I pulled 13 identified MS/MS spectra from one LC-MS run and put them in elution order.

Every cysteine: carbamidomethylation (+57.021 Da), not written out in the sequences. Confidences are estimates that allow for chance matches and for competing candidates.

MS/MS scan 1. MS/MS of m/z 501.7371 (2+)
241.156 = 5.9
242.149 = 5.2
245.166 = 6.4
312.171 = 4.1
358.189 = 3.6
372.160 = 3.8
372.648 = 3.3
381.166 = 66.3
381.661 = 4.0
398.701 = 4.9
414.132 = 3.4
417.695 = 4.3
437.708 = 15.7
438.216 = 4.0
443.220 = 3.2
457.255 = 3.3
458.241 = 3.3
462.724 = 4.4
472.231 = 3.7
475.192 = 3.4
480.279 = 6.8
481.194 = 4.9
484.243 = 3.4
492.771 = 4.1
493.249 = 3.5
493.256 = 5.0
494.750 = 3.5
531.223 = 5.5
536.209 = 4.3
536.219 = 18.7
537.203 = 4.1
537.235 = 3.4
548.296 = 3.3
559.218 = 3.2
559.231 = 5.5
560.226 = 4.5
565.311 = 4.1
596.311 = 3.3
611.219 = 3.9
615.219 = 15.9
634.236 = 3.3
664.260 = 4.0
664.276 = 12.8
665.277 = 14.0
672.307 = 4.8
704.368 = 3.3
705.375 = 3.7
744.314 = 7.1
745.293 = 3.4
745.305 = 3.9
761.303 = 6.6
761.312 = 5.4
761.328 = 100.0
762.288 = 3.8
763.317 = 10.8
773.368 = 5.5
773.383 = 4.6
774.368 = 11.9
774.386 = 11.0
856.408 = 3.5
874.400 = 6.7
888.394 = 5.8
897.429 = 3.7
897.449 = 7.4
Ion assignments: 536.209 y(4), 664.276 y(5), 761.328 y(6), 381.166 y(6)^2, 874.400 y(7), 437.708 y(7)^2, 242.149 b(3), 372.160 y(6)-H2O^2, 372.648 y(6)-NH3^2, 856.408 y(7)-H2O, 615.219 internal PQNCD
Interpretation: GALPQNCDK
Certainty: 95%
Modified residues: only the fixed ones
Molecular formula: C40H67N13O15S
Mass error: -0.4 ppm
Protein: L-erythro-3,5-diaminohexanoate dehydrogenase N-terminal domain-containing protein (NEF87_002591, A0ABY6HUP6)
Neutral mass: 1001.460 Da
Residues the ladder does not order: G1-A2, N6-K9

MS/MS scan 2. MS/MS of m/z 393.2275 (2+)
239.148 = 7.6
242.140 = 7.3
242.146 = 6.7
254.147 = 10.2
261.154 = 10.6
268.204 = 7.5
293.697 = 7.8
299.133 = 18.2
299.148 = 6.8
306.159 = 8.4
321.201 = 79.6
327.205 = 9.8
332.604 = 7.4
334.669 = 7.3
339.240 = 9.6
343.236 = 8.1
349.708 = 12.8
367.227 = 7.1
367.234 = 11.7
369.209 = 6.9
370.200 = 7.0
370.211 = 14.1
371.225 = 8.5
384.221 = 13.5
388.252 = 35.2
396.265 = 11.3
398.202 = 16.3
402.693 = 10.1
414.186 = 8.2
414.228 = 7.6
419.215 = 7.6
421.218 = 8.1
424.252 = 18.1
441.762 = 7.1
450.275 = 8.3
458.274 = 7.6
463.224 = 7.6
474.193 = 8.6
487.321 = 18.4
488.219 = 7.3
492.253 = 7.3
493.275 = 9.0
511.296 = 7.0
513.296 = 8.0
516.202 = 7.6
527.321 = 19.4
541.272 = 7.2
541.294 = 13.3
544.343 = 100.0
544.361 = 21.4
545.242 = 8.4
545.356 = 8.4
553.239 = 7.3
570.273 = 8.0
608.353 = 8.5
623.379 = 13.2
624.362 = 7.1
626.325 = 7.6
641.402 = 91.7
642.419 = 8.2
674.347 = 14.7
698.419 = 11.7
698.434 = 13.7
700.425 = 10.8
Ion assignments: 388.252 y(3), 487.321 y(4), 544.343 y(5), 641.402 y(6), 321.201 y(6)^2, 698.419 y(7), 349.708 y(7)^2, 299.133 b(4), 398.202 b(5), 511.296 b(6), 371.225 y(3)-NH3, 527.321 y(5)-NH3, 624.362 y(6)-NH3, 493.275 b(6)-H2O, 384.221 p-H2O^2, 254.147 internal PGV, 367.234 internal PGVI
Interpretation: SGPGVIQK
Certainty: 99%
Modified residues: none
Molecular formula: C34H60N10O11
Mass error: -4.9 ppm
Protein: NAD-dependent malic enzyme (NEF87_004180, A0ABY6HWL1)
Neutral mass: 784.440 Da
Residues the ladder does not order: Q7-K8

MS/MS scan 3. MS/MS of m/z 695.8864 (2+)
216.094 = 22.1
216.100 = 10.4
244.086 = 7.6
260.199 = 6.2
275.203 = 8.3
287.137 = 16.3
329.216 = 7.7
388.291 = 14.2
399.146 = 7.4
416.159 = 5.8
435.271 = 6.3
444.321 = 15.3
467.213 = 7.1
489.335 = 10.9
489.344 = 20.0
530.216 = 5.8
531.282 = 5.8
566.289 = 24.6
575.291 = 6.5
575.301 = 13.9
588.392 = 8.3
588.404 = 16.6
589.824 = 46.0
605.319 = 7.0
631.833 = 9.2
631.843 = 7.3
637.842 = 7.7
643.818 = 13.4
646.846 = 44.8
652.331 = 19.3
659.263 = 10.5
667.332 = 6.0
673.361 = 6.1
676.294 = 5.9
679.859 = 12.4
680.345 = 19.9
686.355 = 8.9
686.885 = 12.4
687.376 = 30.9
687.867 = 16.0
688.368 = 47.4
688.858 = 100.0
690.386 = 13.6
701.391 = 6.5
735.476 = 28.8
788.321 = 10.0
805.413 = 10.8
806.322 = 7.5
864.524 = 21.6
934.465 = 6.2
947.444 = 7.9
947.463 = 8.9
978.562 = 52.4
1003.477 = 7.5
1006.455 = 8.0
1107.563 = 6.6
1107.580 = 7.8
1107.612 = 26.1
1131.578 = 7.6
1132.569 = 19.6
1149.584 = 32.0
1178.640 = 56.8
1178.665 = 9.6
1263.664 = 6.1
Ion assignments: 260.199 y(2), 444.321 y(4), 690.386 y(6), 805.413 y(7), 934.465 y(8), 1149.584 y(10), 575.291 y(10)^2, 631.833 y(11)^2, 329.216 b(3), 701.391 b(6), 947.444 b(8), 1131.578 b(10), 566.289 b(10)^2, 673.361 y(6)-NH3, 1132.569 y(10)-NH3, 686.885 p-H2O^2, 687.376 p-NH3^2
Interpretation: KISKEDMDLAIK
Certainty: 99%
Modified residues: none
Molecular formula: C60H107N15O20S
Mass error: +3.2 ppm
Protein: Archaeal histone A (NEF87_000915, A0ABY6HML1)
Neutral mass: 1389.758 Da
Residues the ladder does not order: M7-D8, L9-A10, I11-K12

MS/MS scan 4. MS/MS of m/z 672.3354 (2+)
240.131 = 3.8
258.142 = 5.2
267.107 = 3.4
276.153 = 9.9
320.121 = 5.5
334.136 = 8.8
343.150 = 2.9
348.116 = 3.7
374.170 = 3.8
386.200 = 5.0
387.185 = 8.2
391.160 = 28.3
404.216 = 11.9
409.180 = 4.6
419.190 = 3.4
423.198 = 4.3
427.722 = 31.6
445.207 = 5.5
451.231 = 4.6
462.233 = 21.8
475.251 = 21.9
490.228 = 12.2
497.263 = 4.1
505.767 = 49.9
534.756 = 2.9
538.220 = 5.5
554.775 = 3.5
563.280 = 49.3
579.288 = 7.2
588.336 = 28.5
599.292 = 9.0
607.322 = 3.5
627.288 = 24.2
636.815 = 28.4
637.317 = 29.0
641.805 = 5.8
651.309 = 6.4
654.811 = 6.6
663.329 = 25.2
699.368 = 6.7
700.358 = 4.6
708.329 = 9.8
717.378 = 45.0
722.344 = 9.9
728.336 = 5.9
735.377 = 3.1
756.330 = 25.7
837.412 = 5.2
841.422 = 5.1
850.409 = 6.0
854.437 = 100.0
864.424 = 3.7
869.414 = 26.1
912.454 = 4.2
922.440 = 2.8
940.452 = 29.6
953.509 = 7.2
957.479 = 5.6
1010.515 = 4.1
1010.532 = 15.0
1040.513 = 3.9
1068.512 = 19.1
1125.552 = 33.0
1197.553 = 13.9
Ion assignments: 276.153 y(2), 404.216 y(3), 475.251 y(4), 588.336 y(5), 717.378 y(6), 854.437 y(7), 427.722 y(7)^2, 953.509 y(8), 1010.532 y(9), 505.767 y(9)^2, 1125.552 y(10), 563.280 y(10)^2, 636.815 y(11)^2, 334.136 b(3), 391.160 b(4), 490.228 b(5), 627.288 b(6), 756.330 b(7), 869.414 b(8), 940.452 b(9), 1068.512 b(10), 534.756 b(10)^2, 1197.553 b(11), 258.142 y(2)-H2O, 386.200 y(3)-H2O, 387.185 y(3)-NH3, 699.368 y(6)-H2O, 700.358 y(6)-NH3, 837.412 y(7)-NH3, 922.440 b(9)-H2O, 462.233 a(5), 599.292 a(6), 728.336 a(7), 841.422 a(8), 912.454 a(9), 1040.513 a(10), 663.329 p-H2O^2, 267.107 internal HE, 409.180 internal DGVH, 419.190 internal FDGV, 423.198 internal GVHE, 451.231 internal HELA, 637.317 y(11)^2 M+1
Interpretation: AFDGVHELAQEK
Certainty: 99%
Modified residues: none
Molecular formula: C59H90N16O20
Mass error: +3.4 ppm
Protein: Glutamate dehydrogenase (NEF87_004432, A0ABY6HZ48)
Neutral mass: 1342.656 Da
Residues the ladder does not order: none

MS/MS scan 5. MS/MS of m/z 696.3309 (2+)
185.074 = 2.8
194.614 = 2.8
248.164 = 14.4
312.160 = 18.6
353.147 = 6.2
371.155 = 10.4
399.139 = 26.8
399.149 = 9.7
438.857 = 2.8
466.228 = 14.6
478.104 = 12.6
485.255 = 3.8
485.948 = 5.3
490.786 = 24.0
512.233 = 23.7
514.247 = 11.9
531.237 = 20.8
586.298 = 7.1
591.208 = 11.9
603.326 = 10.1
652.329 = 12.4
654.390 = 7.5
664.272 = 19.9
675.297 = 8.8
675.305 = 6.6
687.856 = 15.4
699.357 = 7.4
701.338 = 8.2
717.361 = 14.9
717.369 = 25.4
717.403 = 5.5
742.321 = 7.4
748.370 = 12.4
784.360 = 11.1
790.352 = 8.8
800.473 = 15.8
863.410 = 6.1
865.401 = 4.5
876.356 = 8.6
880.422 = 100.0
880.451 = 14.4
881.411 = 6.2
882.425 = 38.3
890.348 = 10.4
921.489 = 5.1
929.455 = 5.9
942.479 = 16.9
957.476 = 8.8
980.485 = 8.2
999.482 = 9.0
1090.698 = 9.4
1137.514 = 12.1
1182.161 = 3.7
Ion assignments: 717.361 y(6), 880.422 y(7), 399.149 b(4), 512.233 b(5), 675.297 b(6), 586.298 y(5)-NH3, 699.357 y(6)-H2O, 371.155 a(4)
Interpretation: [Gln->pyro-Glu]-QAESIYNSNQVR
Certainty: 90%
Modified residues: cyclisation to pyroglutamate on the N-terminus
Molecular formula: C58H90N18O22
Mass error: -0.3 ppm
Protein: Chromosome partition protein Smc (NEF87_003522, A0ABY6HUP1)
Neutral mass: 1390.647 Da
Residues the ladder does not order: Q1-S4, N7-R12

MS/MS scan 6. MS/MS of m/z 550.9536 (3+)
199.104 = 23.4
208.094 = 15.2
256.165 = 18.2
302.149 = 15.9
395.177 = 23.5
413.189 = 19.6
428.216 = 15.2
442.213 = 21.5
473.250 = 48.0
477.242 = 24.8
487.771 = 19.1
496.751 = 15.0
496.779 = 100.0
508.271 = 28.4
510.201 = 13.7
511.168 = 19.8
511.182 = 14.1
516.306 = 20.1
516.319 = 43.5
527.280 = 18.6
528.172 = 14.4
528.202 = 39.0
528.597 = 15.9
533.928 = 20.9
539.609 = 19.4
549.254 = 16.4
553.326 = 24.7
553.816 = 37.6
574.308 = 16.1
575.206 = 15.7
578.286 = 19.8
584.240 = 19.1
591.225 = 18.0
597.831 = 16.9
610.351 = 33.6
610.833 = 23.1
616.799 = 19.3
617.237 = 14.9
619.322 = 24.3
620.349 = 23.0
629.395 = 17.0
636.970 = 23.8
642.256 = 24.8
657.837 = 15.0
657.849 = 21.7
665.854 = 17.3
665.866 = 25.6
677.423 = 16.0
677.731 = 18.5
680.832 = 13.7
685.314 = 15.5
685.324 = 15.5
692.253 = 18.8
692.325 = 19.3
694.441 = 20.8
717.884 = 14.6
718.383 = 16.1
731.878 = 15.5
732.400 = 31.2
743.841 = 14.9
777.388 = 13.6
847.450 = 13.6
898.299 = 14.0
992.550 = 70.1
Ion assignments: 516.319 y(5), 629.395 y(6), 992.550 y(9), 496.779 y(9)^2, 553.326 y(10)^2, 610.351 y(11)^2, 717.884 y(13)^2, 487.771 y(9)-H2O^2, 665.854 y(12)-NH3^2, 528.202 b(5)-H2O, 256.165 internal LAA, 477.242 internal IPEH, 619.322 internal PEHLAA, 718.383 y(13)^2 M+1
Interpretation: ESSQNIPEHLAAINK
Certainty: 90%
Modified residues: none
Molecular formula: C70H115N21O25
Mass error: +1.0 ppm
Protein: D-aminoacyl-tRNA deacylase (NEF87_001857, A0ABY6HPZ4)
Neutral mass: 1649.839 Da
Residues the ladder does not order: E1-S2, S3-Q4, P7-H9, A11-K15

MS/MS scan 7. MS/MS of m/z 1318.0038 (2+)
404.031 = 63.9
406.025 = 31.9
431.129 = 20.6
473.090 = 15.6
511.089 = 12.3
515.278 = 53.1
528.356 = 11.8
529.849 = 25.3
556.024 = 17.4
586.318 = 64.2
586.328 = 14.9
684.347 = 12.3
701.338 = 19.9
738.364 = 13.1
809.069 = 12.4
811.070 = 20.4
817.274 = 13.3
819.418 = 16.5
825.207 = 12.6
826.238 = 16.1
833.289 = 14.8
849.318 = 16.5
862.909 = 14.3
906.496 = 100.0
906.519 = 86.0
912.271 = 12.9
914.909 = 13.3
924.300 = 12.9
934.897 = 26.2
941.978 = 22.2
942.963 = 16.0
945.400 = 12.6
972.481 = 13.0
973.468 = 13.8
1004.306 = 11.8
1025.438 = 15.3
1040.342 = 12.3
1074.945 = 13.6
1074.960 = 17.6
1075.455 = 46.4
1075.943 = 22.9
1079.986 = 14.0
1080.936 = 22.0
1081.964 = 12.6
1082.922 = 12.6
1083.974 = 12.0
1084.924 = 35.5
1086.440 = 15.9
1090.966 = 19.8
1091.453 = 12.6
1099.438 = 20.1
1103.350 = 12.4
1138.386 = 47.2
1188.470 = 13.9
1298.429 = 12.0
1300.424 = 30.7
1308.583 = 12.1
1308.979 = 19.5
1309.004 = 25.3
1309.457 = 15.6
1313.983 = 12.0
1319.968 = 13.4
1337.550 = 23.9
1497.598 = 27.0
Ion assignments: 515.278 y(5), 586.318 y(6), 701.338 y(7), 1337.550 y(12), 1497.598 y(13), 924.300 b(8), 1138.386 b(10), 1298.429 b(11), 1309.004 p-H2O^2, 1309.457 p-NH3^2
Interpretation: CTGCGECVDVCPSECYDAPVDGK
Certainty: 90%
Modified residues: only the fixed ones
Molecular formula: C103H159N29O42S5
Mass error: +4.9 ppm
Protein: Ferredoxin (NEF87_000176, A0ABY6HMV2)
Neutral mass: 2633.993 Da
Residues the ladder does not order: C1-V8, D9-V10, P12-Y16, P19-K23

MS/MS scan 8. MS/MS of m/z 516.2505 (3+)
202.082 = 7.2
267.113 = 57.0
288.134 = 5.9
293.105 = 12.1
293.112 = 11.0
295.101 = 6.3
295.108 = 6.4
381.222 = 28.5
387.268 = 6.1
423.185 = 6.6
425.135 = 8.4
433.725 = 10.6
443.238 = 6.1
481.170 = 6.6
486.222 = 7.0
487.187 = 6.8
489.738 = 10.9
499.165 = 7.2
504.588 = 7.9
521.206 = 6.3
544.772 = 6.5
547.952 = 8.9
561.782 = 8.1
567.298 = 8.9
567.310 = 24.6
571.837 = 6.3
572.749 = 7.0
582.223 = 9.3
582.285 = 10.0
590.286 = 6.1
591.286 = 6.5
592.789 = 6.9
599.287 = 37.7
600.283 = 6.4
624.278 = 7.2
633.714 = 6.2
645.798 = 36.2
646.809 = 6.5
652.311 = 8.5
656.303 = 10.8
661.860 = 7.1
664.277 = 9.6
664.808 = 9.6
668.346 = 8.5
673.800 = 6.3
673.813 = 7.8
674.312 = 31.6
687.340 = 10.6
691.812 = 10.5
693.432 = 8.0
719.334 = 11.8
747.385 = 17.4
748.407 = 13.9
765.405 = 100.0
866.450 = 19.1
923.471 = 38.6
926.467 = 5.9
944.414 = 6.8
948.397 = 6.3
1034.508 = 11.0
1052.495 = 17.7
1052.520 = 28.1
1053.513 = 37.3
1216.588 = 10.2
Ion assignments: 381.222 y(3), 567.298 y(4), 668.346 y(5), 765.405 y(6), 866.450 y(7), 433.725 y(7)^2, 923.471 y(8), 1052.520 y(9), 673.813 y(11)^2, 624.278 b(5), 747.385 y(6)-H2O, 1034.508 y(9)-H2O, 599.287 y(10)-H2O^2, 664.808 y(11)-H2O^2, 691.812 b(12)-H2O^2
Interpretation: TVMYEGTPTWPHK
Certainty: 99%
Modified residues: none
Molecular formula: C71H103N17O20S
Mass error: +0.7 ppm
Protein: Acetate--CoA ligase (NEF87_005086, A0ABY6HZQ2)
Neutral mass: 1545.730 Da
Residues the ladder does not order: T1-V2, M3-Y4, P11-K13

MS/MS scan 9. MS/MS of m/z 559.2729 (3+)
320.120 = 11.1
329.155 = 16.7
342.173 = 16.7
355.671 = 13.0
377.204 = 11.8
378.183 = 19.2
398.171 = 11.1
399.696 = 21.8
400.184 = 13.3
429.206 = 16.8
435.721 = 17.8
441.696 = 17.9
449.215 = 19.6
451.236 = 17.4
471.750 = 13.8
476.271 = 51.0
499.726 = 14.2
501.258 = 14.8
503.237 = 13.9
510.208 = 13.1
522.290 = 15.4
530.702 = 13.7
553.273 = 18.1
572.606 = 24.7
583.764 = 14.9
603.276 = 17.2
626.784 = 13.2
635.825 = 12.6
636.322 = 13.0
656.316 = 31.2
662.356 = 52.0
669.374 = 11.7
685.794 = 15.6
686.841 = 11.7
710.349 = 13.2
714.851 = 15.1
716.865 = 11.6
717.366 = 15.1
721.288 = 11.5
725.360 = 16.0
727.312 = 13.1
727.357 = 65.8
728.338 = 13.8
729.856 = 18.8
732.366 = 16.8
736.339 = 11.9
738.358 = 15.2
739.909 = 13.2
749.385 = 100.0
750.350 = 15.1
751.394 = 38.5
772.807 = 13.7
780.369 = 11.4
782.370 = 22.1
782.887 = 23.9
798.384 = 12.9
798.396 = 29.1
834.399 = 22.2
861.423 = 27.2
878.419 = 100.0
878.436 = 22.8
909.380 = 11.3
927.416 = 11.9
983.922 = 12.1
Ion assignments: 476.271 y(4), 662.356 y(5), 749.385 y(6), 878.419 y(7), 656.316 b(6), 727.357 b(7), 798.384 b(8), 399.696 b(8)^2, 927.416 b(9), 732.366 y(6)-NH3, 355.671 b(7)-NH3^2, 780.369 b(8)-H2O, 553.273 p-H2O^3
Interpretation: GFHTVNAAESWLDTK
Certainty: 90%
Modified residues: none
Molecular formula: C75H110N20O24
Mass error: -2.0 ppm
Protein: Uncharacterized protein (NEF87_004911, A0ABY6HYM0)
Neutral mass: 1674.797 Da
Residues the ladder does not order: G1-N6, L12-K15

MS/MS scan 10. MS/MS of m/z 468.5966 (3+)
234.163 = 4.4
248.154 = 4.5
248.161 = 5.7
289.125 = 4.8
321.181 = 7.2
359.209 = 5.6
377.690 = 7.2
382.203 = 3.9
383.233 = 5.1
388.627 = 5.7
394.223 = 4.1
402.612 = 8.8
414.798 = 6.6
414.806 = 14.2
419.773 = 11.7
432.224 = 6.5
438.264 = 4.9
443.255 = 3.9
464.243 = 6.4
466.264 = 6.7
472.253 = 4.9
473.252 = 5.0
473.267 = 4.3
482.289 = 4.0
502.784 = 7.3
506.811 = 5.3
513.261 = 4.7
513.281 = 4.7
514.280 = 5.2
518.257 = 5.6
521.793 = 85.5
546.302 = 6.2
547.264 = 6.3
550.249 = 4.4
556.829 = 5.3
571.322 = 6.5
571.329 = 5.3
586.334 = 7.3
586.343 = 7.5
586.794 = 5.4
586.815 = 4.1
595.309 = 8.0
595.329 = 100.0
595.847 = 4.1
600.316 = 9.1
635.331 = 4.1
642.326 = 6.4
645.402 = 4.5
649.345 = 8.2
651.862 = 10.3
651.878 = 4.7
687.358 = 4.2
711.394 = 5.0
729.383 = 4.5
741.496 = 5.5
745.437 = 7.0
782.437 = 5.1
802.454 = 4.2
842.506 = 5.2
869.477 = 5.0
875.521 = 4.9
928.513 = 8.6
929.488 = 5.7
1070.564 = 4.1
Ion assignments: 875.521 y(8), 438.264 y(8)^2, 502.784 y(9)^2, 546.302 y(10)^2
Interpretation: NVVSEILSGTEKK
Certainty: 90%
Modified residues: none
Molecular formula: C60H106N16O22
Mass error: +0.9 ppm
Protein: Formate dehydrogenase subunit beta (NEF87_000179, A0ABY6HMU2)
Neutral mass: 1402.768 Da
Residues the ladder does not order: N1-V3, I6-K13

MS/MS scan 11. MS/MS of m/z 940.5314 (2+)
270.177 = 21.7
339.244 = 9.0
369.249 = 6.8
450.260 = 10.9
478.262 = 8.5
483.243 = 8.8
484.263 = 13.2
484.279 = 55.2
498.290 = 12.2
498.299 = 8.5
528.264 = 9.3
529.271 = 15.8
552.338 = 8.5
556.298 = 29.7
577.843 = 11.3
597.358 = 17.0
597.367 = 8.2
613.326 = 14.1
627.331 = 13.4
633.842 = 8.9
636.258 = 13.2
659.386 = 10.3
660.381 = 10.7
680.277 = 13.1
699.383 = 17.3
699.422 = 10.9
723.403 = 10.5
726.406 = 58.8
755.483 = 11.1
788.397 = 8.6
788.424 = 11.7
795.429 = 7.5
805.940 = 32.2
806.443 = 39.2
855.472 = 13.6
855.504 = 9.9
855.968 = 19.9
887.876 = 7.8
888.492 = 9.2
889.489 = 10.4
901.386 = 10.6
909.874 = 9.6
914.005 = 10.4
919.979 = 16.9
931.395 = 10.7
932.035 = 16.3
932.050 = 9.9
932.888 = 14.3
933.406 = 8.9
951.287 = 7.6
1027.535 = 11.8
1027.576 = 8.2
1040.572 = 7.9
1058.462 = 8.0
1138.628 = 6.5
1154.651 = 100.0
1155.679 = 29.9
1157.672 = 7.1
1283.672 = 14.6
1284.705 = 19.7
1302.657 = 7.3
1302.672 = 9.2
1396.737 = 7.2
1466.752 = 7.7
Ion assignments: 659.386 y(5), 788.424 y(6), 1154.651 y(10), 805.940 y(14)^2, 855.472 y(15)^2, 270.177 b(3), 369.249 b(4), 484.279 b(5), 597.358 b(6), 726.406 b(7), 1040.572 y(9)-NH3, 633.842 y(11)-NH3^2, 806.443 y(14)^2 M+1, 855.968 y(15)^2 M+1
Interpretation: AVVVDLEPAVVENIREK
Certainty: 99%
Modified residues: none
Molecular formula: C83H142N22O27
Mass error: +3.6 ppm
Protein: Tubulin-like protein CetZ (NEF87_000710, A0ABY6HLN7)
Neutral mass: 1879.048 Da
Residues the ladder does not order: A1-V2, P8-V11, N13-K17

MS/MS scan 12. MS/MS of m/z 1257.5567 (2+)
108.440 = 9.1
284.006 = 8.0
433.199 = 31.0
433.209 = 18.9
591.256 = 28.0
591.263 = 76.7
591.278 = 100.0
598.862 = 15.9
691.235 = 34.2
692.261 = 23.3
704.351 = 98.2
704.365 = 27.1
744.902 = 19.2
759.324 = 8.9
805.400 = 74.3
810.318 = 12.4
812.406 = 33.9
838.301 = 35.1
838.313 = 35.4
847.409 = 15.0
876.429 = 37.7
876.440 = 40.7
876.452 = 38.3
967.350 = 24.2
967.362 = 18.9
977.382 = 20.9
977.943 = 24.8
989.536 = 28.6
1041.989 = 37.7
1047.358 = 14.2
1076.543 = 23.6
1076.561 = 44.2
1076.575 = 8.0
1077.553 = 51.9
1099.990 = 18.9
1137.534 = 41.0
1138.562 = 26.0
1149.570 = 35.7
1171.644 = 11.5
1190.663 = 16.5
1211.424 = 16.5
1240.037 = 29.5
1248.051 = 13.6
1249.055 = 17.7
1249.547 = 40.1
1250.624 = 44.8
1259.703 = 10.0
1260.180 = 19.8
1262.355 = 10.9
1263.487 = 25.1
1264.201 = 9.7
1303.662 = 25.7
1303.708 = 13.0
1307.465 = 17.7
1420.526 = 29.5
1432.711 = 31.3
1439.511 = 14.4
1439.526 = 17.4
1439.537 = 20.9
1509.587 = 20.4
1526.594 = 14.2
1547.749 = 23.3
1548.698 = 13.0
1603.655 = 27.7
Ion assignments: 433.209 y(3), 591.278 y(5), 704.351 y(6), 805.400 y(7), 876.440 y(8), 989.536 y(9), 1076.561 y(10), 1303.708 y(12), 1432.711 y(13), 1547.749 y(14), 691.235 b(6), 838.313 b(7), 967.350 b(8), 1211.424 b(10), 1171.644 y(11)-H2O, 1307.465 b(11)-H2O, 1420.526 b(12)-H2O, 810.318 a(7), 1249.055 p-NH3^2, 1249.547 p-NH3^2 M+1
Interpretation: ESTDEEFEDENLSIATISAEER
Certainty: 99%
Modified residues: none
Molecular formula: C103H160N26O47
Mass error: +2.4 ppm
Protein: Proteasome subunit alpha (NEF87_003031, A0ABY6HTK3)
Neutral mass: 2513.099 Da
Residues the ladder does not order: E1-E6, N11-L12, S18-A19, E20-R22

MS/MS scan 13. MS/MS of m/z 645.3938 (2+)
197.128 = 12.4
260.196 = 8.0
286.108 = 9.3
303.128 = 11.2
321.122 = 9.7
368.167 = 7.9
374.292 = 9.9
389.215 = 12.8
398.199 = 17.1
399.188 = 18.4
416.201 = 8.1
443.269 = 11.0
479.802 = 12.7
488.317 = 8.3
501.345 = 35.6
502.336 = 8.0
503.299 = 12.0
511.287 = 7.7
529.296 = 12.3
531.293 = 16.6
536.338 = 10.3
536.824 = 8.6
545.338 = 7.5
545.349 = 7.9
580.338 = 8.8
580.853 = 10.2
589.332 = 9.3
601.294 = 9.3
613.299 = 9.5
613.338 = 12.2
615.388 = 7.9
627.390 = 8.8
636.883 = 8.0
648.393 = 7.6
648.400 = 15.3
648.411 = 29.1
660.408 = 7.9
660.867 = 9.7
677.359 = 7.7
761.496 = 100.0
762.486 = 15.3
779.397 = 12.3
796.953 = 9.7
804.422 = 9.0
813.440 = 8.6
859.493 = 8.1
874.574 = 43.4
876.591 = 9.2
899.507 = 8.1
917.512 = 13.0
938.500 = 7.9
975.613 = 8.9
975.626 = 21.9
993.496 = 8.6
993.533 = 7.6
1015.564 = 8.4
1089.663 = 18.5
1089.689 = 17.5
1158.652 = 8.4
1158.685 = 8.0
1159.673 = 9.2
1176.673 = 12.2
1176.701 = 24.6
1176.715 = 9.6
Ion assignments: 260.196 y(2), 501.345 y(4), 648.411 y(5), 761.496 y(6), 874.574 y(7), 975.626 y(8), 488.317 y(8)^2, 1089.663 y(9), 545.338 y(9)^2, 1176.701 y(10), 529.296 b(5), 917.512 b(8), 479.802 y(8)-NH3^2, 536.338 y(9)-H2O^2, 536.824 y(9)-NH3^2, 1158.685 y(10)-H2O, 1159.673 y(10)-NH3, 580.338 y(10)-NH3^2, 398.199 b(4)-H2O, 399.188 b(4)-NH3, 511.287 b(5)-H2O, 899.507 b(8)-H2O, 636.883 p-NH3^2, 303.128 internal SNT
Interpretation: ISNTLLFQIIK
Certainty: 99%
Modified residues: none
Molecular formula: C61H104N14O16
Mass error: -1.9 ppm
Protein: Methionine aminopeptidase 1, mitochondrial (NEF87_004617, A0ABY6HXT1)
Neutral mass: 1288.773 Da
Residues the ladder does not order: I10-K11

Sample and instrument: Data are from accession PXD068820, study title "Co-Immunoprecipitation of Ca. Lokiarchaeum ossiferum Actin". The origin of the sample is Candidatus Lokiarchaeum ossiferum. The study asks which proteins interact with the archaeal actin homologue (Lokiactin) in the Asgard archaeon Candidatus Lokiarchaeum ossiferum, as part of work on actin-dependent protrusion dynamics and crawling motility. Formaldehyde-crosslinked enrichment cultures were lysed, and Lokiactin complexes were immunoprecipitated with an anti-Lokiactin antibody, with IgG beads as the negative control, in replicate pull-downs. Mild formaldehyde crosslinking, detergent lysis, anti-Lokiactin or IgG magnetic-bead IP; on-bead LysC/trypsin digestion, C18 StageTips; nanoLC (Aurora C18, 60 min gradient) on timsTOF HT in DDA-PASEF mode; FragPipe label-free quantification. Recorded for this sample: material: formaldehyde-crosslinked cell lysate; treatment: anti-Lokiactin antibody pull-down; extract: immunoprecipitation, on-bead digest. The proteins were cleaved with trypsin. Run on timsTOF HT.